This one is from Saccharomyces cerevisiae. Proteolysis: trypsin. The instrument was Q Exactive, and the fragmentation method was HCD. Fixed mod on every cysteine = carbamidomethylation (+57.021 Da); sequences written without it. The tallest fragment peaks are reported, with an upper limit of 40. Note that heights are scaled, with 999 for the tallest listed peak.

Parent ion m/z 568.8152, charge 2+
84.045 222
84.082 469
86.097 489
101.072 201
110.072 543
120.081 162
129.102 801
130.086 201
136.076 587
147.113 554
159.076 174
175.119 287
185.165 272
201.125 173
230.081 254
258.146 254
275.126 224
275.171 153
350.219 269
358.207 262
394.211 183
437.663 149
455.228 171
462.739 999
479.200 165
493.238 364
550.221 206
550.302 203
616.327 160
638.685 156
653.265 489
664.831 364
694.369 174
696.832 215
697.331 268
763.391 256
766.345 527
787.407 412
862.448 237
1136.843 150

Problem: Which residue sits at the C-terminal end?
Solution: K (lysine).

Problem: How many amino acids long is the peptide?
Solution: A total of 9 residues.

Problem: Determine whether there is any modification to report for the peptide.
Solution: No, none.

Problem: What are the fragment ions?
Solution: 147.113 -> y1 +K, 275.171 -> y2 +Q, 787.407 -> y6, 394.211 -> y6(2+), 462.739 -> y7(2+) +H, 350.219 -> b3 +VLH, 616.327 -> b5 +HE, 763.391 -> b6 +F, 862.448 -> b7 +V, 129.102 -> y1-H2O, 130.086 -> y1-NH3, 258.146 -> y2-NH3, 185.165 -> a2, 275.126 -> HH internal, 84.045 -> immonium E-H2O, 84.082 -> immonium K-NH3, 86.097 -> immonium L/I, 101.072 -> immonium Q, 110.072 -> immonium H, 120.081 -> immonium F

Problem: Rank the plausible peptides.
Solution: VLHHEFVQK [firm, 99%]

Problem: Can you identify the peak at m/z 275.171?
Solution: mz=275.171; ion=y2; description=the last 2 residues (QK), charge 1+

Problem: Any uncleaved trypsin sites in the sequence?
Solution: The peptide contains none.

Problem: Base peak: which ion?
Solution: m/z 462.739 is identified as y7(2+), representing the last 7 residues (HHEFVQK), charge 2+.